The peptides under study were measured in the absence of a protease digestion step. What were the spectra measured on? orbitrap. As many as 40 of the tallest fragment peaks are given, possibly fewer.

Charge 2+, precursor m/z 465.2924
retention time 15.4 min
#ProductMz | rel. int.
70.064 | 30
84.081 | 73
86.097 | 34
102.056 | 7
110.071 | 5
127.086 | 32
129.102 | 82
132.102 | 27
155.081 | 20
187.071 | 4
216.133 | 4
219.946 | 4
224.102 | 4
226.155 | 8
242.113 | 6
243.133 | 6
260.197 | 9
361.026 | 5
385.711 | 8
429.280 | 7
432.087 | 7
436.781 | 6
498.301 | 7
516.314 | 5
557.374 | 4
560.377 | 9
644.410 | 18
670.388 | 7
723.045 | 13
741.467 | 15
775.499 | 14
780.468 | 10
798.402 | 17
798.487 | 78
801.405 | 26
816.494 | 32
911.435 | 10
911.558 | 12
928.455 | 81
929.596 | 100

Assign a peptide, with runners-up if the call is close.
{"GPSKKTAKL": 0.99}

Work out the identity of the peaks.
132.10: y1 | 260.20: y2 | 560.38: y5 | 775.50: y7 | 436.78: y8²⁺ | 155.08: b2 | 242.11: b3 | 498.30: b5 | 670.39: b7 | 798.49: b8 | 224.10: b3-H2O | 780.47: b8-H2O | 127.09: a2 | 429.28: internal KKTA | 70.06: Imm-P | 84.08: Imm-K-NH3 | 86.10: Imm-L/I

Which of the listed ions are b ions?
b2, b3, b5, b7 and b8.

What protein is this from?
Spermatid perinuclear RNA-binding protein (STRBP, Q96SI9), residues 433 to 441 (not unique: other genes encoding it, 1).